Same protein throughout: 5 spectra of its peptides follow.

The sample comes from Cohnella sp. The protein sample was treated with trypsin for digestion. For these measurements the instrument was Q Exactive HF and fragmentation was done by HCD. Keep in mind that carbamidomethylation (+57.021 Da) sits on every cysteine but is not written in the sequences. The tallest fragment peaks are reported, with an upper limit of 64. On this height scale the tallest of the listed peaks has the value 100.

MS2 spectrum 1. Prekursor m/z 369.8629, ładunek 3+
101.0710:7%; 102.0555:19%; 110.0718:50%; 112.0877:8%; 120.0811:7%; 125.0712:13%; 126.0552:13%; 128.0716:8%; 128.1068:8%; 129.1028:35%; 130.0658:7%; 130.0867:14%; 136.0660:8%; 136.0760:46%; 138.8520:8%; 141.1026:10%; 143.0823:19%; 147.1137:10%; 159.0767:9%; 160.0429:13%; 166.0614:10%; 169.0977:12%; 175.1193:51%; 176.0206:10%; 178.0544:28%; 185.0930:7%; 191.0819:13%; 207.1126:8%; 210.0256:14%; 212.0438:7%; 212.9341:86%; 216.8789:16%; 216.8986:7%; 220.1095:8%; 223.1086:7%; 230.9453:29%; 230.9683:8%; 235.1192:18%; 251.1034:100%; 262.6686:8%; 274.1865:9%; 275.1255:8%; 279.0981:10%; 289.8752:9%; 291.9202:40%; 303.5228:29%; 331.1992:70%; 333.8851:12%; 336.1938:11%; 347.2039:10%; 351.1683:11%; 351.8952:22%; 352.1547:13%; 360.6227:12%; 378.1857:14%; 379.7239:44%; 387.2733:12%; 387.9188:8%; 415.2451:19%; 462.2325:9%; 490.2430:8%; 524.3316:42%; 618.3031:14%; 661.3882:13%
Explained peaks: [(175.1193, "y1 +R"), (274.1865, "y2 +V"), (387.2733, "y3 +I"), (524.3316, "y4 +H"), (262.6686, "y4²⁺"), (661.3882, "y5 +H"), (331.1992, "y5²⁺"), (379.7239, "y6²⁺ +P"), (415.2451, "y7²⁺ +A"), (279.0981, "b2 +DY"), (352.1547, "b6-H2O²⁺"), (251.1034, "a2"), (141.1026, "internal AP-CO"), (169.0977, "internal AP"), (235.1192, "internal PH"), (275.1255, "internal HH"), (110.0718, "imm H"), (112.0877, "imm R-NH3"), (136.0760, "imm Y")]
Rank 1: DYAPHHIVR
Estimated probability: 99%

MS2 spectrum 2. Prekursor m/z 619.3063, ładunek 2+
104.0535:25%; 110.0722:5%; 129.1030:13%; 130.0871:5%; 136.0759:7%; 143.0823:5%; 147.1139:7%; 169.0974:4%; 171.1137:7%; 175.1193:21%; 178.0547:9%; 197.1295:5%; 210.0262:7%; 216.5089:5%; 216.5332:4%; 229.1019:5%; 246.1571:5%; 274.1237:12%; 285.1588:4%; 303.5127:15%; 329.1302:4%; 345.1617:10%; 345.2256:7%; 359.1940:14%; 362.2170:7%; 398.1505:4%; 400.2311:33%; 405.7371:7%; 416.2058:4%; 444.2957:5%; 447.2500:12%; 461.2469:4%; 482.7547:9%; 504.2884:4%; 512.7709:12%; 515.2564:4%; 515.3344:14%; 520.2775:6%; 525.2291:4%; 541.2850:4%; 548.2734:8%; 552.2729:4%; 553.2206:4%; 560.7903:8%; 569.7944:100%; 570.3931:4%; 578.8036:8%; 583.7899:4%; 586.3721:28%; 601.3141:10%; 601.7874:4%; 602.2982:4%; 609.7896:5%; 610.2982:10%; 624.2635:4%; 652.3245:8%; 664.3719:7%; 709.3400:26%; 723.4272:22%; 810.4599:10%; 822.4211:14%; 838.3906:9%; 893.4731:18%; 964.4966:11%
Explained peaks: [(175.1193, "y1 +R"), (400.2311, "y3 +PQ"), (515.2564, "y4 +D"), (652.3245, "y5 +H"), (709.3400, "y6 +G"), (822.4211, "y7 +L"), (893.4731, "y8 +A"), (964.4966, "y9 +A"), (482.7547, "y9²⁺"), (548.2734, "y10²⁺ +M"), (583.7899, "y11²⁺ +A"), (143.0823, "b2 +AA"), (274.1237, "b3 +M"), (345.1617, "b4 +A"), (838.3906, "b9"), (610.2982, "parent-H2O²⁺"), (104.0535, "imm M"), (110.0722, "imm H")]
Rank 1: AAMAALGHDPQR
Estimated probability: 90%

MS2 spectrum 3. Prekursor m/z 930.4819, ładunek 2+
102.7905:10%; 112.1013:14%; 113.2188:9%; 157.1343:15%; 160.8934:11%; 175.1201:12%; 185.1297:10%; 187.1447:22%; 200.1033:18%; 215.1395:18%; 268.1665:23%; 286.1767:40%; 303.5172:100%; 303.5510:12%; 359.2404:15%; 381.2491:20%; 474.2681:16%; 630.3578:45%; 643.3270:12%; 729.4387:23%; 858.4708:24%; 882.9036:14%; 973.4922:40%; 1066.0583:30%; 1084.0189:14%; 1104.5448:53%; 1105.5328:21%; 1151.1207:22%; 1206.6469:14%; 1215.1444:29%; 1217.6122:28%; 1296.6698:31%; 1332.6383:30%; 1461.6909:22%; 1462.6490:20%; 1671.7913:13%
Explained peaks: [(175.1201, "y1 +R"), (359.2404, "y3 +AI"), (474.2681, "y4 +D"), (630.3578, "y6 +GV"), (729.4387, "y7 +V"), (858.4708, "y8 +E"), (973.4922, "y9 +D"), (1104.5448, "y10 +M"), (1217.6122, "y11 +L"), (1332.6383, "y12 +D"), (1461.6909, "y13 +E"), (185.1297, "b2 +AI"), (286.1767, "b3 +T"), (643.3270, "b6 +IED"), (268.1665, "b3-H2O"), (381.2491, "b4-H2O"), (157.1343, "a2"), (187.1447, "internal IT-CO"), (215.1395, "internal IT")]
Rank 1: AITIEDLMDEVGVDAIR
Estimated probability: 99%

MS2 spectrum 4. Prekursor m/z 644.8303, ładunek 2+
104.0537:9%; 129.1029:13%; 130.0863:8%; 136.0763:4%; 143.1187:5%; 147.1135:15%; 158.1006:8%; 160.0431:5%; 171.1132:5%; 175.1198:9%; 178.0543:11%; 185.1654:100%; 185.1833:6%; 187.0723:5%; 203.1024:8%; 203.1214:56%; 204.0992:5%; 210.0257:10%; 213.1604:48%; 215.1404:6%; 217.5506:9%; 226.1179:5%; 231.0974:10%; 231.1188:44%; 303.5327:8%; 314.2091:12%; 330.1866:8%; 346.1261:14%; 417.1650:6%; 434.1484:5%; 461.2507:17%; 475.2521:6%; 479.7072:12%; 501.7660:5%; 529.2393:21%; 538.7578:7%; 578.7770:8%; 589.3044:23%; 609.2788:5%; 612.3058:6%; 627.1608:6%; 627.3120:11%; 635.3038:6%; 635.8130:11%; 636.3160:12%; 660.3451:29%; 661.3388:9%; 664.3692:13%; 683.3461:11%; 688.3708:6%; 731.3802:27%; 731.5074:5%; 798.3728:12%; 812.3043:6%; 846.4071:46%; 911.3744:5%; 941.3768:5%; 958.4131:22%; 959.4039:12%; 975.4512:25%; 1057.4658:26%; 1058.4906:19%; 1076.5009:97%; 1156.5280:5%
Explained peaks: [(175.1198, "y1 +R"), (461.2507, "y4 +SQA"), (589.3044, "y5 +Q"), (660.3451, "y6 +A"), (731.3802, "y7 +A"), (846.4071, "y8 +D"), (975.4512, "y9 +E"), (1076.5009, "y10 +T"), (538.7578, "y10²⁺"), (213.1604, "b2 +VI"), (314.2091, "b3 +T"), (1058.4906, "y10-H2O"), (185.1654, "a2"), (636.3160, "parent-NH3²⁺"), (187.0723, "internal DA"), (203.1024, "internal TE-CO"), (215.1404, "internal IT"), (231.0974, "internal TE"), (346.1261, "internal TED"), (417.1650, "internal TEDA")]
Rank 1: VITEDAAQSQAR
Estimated probability: 99%

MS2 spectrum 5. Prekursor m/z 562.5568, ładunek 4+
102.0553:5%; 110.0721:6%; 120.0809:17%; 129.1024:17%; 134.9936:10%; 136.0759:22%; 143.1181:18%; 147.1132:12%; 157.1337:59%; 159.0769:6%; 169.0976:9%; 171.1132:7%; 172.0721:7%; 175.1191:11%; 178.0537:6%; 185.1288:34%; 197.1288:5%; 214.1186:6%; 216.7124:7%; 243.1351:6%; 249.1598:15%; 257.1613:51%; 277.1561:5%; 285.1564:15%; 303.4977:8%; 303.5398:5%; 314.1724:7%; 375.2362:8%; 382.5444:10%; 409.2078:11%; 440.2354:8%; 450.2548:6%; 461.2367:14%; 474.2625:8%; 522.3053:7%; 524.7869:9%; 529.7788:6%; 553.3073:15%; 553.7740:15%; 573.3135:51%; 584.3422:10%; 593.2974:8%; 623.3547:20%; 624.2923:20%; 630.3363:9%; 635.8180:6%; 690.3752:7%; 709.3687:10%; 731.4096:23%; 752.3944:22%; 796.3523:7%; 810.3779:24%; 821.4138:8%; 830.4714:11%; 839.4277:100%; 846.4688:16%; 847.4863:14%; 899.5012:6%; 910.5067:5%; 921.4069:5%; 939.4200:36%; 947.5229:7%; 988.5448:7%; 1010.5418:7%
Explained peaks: [(175.1191, "y1 +R"), (440.2354, "y4 +GHA"), (690.3752, "y6 +HL"), (947.5229, "y9 +GSL"), (474.2625, "y9²⁺"), (524.7869, "y10²⁺ +T"), (573.3135, "y11²⁺ +P"), (382.5444, "y11³⁺"), (630.3363, "y12²⁺ +N"), (709.3687, "y14²⁺ +SA"), (584.3422, "b5"), (731.4096, "b6 +F"), (830.4714, "b7 +V"), (988.5448, "b9 +SA"), (899.5012, "b8-H2O"), (450.2548, "b8-H2O²⁺"), (839.4277, "b16-NH3²⁺"), (102.0553, "imm E"), (110.0721, "imm H"), (120.0809, "imm F")]
Rank 1: KVQVEFVSANPTGSLHLGHAR
Estimated probability: 99%
Looks chimeric with: GGGISETFTVR, charge 2, m/z 562.29; its peaks: b3 172.0721, b4 285.1564, y3 375.2362, y4 522.3053, y5 623.3547, y6 752.3944

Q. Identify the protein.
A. Arginine--tRNA ligase (argS, A0ABT6TPU2, Cohnella hashimotonis).

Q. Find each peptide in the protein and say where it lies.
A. KVQVEFVSANPTGSLHLGHAR (124-144), AAMAALGHDPQR (352-363), AITIEDLMDEVGVDAIR (390-406), DYAPHHIVR (494-502), VITEDAAQSQAR (520-531).

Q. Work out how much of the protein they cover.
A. 13% coverage, from 71 of 557 residues.